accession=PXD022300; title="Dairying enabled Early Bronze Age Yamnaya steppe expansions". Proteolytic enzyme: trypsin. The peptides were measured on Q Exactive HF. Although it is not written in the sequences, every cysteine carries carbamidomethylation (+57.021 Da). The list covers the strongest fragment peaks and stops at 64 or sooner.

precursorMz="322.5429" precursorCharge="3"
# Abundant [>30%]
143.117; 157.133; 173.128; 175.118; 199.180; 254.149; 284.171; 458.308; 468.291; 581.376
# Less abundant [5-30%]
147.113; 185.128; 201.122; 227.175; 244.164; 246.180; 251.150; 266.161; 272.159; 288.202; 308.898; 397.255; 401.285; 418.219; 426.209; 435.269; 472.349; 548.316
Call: LASIIALHK
Reliability: 99%
Mods: none
Molecular formula: C45H80N12O11
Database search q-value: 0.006
Observed mass: 964.607 Da
Residues whose order the peaks leave open: L1-A2
Interpreted peaks: y1 at 147.113 | a2 at 157.133 | int SI-CO at 173.128 | b2 at 185.128 | int II-CO at 199.180 | int SI at 201.122 | int II at 227.175 | a3 at 244.164 | int LH at 251.150 | b3-H2O at 254.149 | y2-H2O at 266.161 | b3 at 272.159 | y2 at 284.171 | y3 at 397.255 | int IALH at 435.269 | y4 at 468.291 | y5 at 581.376